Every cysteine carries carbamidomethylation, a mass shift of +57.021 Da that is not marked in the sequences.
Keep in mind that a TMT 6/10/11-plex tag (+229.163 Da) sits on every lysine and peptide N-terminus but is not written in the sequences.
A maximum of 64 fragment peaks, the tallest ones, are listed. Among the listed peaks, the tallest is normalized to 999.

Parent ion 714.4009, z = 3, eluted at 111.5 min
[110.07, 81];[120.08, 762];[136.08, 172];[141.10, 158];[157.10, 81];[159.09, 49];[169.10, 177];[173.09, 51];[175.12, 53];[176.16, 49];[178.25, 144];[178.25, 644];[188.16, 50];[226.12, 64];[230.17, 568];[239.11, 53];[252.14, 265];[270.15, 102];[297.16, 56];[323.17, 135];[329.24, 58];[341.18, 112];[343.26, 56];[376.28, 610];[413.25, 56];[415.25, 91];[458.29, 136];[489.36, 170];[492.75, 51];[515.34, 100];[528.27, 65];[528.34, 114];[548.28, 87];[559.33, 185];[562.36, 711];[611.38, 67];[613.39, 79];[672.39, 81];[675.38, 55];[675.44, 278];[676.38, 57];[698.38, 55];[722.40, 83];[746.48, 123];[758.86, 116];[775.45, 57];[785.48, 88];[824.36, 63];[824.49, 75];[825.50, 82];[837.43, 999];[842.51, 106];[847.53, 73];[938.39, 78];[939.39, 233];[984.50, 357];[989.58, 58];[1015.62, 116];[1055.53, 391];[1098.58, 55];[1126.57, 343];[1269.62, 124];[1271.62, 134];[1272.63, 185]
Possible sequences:
* VETYDFAAPATAIWK, probability 0.99
Mods: only the fixed ones | Formula: C96[13C]8H155N19[15N]2O27 | Calculated mass: 2140.1610 Da | Error: +9.3 ppm | Intensity explained: 63% | Cleavages seen: 13 of 14 | From protein: DUF445 domain-containing protein (Dhaf_4525, B8FWM8) | Location: 117-131 | Taxon: Desulfitobacterium hafniense | Observed mass: 2140.181 Da
Explained peaks:
| m/z | ion |
|---|---|
| 376.28 | y1+ |
| 562.36 | y2+ |
| 675.44 | y3+ |
| 746.48 | y4+ |
| 847.53 | y5+ |
| 1015.62 | y7+ |
| 329.24 | b1+ |
| 458.29 | b2+ |
| 559.33 | b3+ |
| 722.40 | b4+ |
| 837.43 | b5+ |
| 984.50 | b6+ |
| 1055.53 | b7+ |
| 1126.57 | b8+ |
| 1098.58 | a8+ |
| 141.10 | internal AP-CO |
| 169.10 | internal AP |
| 173.09 | internal AT |
| 252.14 | internal PAT-H2O |
| 270.15 | internal PAT |
| 341.18 | internal APAT |
| 120.08 | imm F |
| 136.08 | imm Y |
| 159.09 | imm W |
| 230.17 | tag ion |

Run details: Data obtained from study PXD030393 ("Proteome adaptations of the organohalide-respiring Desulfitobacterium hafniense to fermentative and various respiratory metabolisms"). The analysed material came from Desulfitobacterium hafniense DCB-2. Sample details: strain: DCB-2; material: cells; extract: OFF-Gel peptide fraction; fraction: 02. The digest was prepared with trypsin. Instrument used: Orbitrap Fusion Lumos. Fragmentation used: HCD.